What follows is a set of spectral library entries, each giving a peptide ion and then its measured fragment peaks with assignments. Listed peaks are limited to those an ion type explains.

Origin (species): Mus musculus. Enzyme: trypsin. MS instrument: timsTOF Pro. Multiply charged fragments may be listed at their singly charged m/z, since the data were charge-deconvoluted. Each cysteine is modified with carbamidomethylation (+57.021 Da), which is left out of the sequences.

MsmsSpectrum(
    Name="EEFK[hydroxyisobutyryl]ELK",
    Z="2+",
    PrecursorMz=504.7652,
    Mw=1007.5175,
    data=[
    (260.196,9,"y2"),
    (366.714,5,"y5-H2O 2+"),
    (371.226,14,"y3-H2O"),
    (388.144,4,"b3-H2O"),
    (389.238,44,"y3"),
    (491.248,2,"int EFK[hydroxyisobutyryl]"),
    (585.359,16,"y4-H2O"),
    (602.283,24,"b4-H2O"),
    (603.368,72,"y4"),
    (620.289,7,"b4"),
    (731.322,31,"b5-H2O"),
    (732.422,24,"y5-H2O"),
    (749.339,7,"b5"),
    (750.435,100,"y5"),
    (861.475,2,"y6-H2O"),
    (862.413,8,"b6"),
    (879.478,11,"y6"),
    (1008.522,64,"precursor")
]
)
Probability: 0.90